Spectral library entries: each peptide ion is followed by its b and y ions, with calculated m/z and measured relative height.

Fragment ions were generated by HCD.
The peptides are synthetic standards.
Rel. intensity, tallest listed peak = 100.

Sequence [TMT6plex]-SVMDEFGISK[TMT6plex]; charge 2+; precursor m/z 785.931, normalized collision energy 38
317.202 90 b1
376.276 47 y1
416.271 63 b2
463.308 80 y2
547.311 26 b3
576.392 14 y3
633.413 45 y4
662.338 100 b4
780.482 30 y5
791.381 43 b5
909.524 27 y6
938.449 17 b6
995.471 33 b7
1024.551 10 y7
1108.555 10 b8
1155.592 9 y8
1195.587 2 b9
1254.660 4 y9

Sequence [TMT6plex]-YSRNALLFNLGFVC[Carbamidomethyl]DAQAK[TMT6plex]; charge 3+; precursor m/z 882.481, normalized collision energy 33
375.708 6 b4++
376.276 61 y1
393.234 6 b1
447.313 67 y2
467.769 17 b6++
524.311 22 b7++
575.371 44 y3
597.845 28 b8++
646.409 67 y4
654.867 89 b9++
711.409 44 b10++
739.919 100 b11++
761.435 44 y5
813.454 89 b12++
862.988 44 b13++
921.466 83 y6
934.531 6 b6
943.003 6 b14++
1000.517 33 b15++
1020.535 33 y7
1036.035 11 b16++
1047.615 11 b7
1100.065 6 b17++
1167.603 11 y8
1224.624 22 y9
1308.726 11 b9

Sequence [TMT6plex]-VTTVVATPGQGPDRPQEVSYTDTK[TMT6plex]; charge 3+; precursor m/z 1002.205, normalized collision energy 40
329.239 83 b1
376.276 51 y1
430.286 48 b2
477.323 100 y2
531.334 97 b3
592.350 15 y3
630.402 84 b4
693.398 16 y4
729.471 64 b5
776.912 13 y11++
800.508 45 b6
856.461 9 y5
901.556 25 b7
943.493 25 y6
1042.562 12 y7
1052.529 15 y17++
1138.571 7 y19++
1171.604 7 y8
1338.688 6 y23++
1396.716 22 y10

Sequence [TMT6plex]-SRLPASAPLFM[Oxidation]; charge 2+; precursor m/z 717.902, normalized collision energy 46
166.053 100 y1
313.122 44 y2
317.202 10 b1
377.742 15 b5++
421.258 67 b6++
426.206 1 y3
456.777 55 b7++
473.303 48 b2
505.303 66 b8++
523.258 3 y4
561.845 11 b9++
586.387 14 b3
683.440 3 b4
754.477 11 b5
841.509 46 b6
912.546 46 b7
1009.599 5 b8
1122.683 2 b9

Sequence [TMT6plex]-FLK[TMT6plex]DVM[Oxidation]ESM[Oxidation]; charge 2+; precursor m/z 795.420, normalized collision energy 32
166.053 5 y1
253.085 6 y2
377.239 11 b1
382.128 1 y3
481.807 100 b4++
490.323 9 b2
531.342 30 b5++
604.859 20 b6++
628.232 1 y5
669.381 33 b7++
712.897 25 b8++
847.581 5 b3
962.608 18 b4
1061.676 9 b5
1100.516 2 y7
1208.711 2 b6
1213.601 3 y8
1337.754 1 b7

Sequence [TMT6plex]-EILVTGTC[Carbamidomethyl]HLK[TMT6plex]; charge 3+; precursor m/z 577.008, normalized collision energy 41
313.713 19 y3++
359.213 33 b1
376.276 96 y1
393.728 5 y4++
472.297 59 b2
472.763 2 y6++
489.360 89 y2
523.287 4 y7++
572.821 2 y8++
585.381 100 b3
620.831 1 b9++
626.419 26 y3
629.363 1 y9++
684.449 50 b4
785.497 17 b5
786.449 13 y4
842.518 13 b6
887.497 3 y5
943.566 8 b7
1045.566 6 y7
1103.597 4 b8
1144.635 2 y8

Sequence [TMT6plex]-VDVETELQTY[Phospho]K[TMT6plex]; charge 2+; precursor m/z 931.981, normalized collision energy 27
329.239 43 b1
376.276 46 y1
444.266 100 b2
543.334 33 b3
619.305 19 y2
672.377 46 b4
720.353 35 y3
773.424 14 b5
902.467 48 b6
961.496 29 y5
1015.551 28 b7
1090.538 11 y6
1143.609 12 b8
1191.586 24 y7
1244.657 7 b9
1320.629 9 y8
1419.697 29 y9
1534.724 19 y10

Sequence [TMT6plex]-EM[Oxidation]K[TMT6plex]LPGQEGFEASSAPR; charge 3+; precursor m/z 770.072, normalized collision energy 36
172.108 1 y3++
175.119 16 y1
272.172 21 y2
343.209 9 y3
359.213 31 b1
430.241 8 y4
432.257 16 b3++
488.799 32 b4++
506.248 2 b2
517.273 13 y5
537.325 2 b5++
565.836 6 b6++
588.310 42 y6
629.865 11 b7++
666.813 10 y13++
694.386 11 b8++
717.353 18 y7
722.897 12 b9++
796.431 7 b10++
860.953 11 b11++
863.506 4 b3
896.471 5 b12++
901.984 14 y15++
921.442 50 y9
939.987 3 b13++
975.501 7 y16++
976.590 6 b4
983.503 3 b14++
1019.022 2 b15++
1050.485 30 y10
1067.548 3 b16++
1178.544 10 y11
1235.565 18 y12
1332.618 100 y13
1445.702 10 y14

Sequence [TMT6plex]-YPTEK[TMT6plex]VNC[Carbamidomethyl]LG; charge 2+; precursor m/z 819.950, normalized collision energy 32
349.154 2 y3
393.234 87 b1
463.197 1 y4
490.286 2 b2
539.321 13 b5++
588.855 15 b6++
591.334 2 b3
623.837 11 y9++
645.877 23 b7++
720.377 10 b4
725.892 41 b8++
782.434 28 b9++
919.523 15 y6
1048.566 5 y7
1077.635 3 b5
1149.614 6 y8
1246.666 100 y9
1290.746 2 b7

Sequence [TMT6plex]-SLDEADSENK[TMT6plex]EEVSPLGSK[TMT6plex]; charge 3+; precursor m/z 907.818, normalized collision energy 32
317.202 25 b1
376.276 25 y1
430.286 12 b2
463.308 12 y2
520.329 50 y3
545.313 88 b3
674.356 25 b4
730.466 100 y5
766.458 12 y10++
774.401 25 b10++
817.498 75 y6
823.480 38 y11++
838.923 38 b11++
860.420 88 b6
903.444 88 b12++
916.567 25 y7
931.517 88 y13++
952.978 62 b13++
996.494 50 b14++
1024.549 12 y15++
1045.609 25 y8
1076.495 12 b8
1089.071 50 y16++
1146.584 12 y17++
1174.652 12 y9

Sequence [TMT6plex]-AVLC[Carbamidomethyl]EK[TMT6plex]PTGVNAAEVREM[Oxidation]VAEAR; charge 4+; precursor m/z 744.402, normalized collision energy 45
175.119 54 y1
246.156 100 y2
273.156 1 y5++
301.207 53 b1
375.199 4 y3
400.276 47 b2
411.195 1 y7++
446.236 8 y4
513.360 25 b3
538.779 2 y9++
545.304 11 y5
580.349 38 b6++
628.875 1 b7++
673.390 13 b4
679.399 6 b8++
707.910 15 b9++
718.742 2 b16+++
802.433 18 b5
814.466 17 b11++
849.984 9 b12++
867.470 1 b20+++
885.503 6 b13++
950.024 8 b14++
999.558 3 b15++
1159.691 2 b6
1300.701 3 b20++
1337.696 2 y22++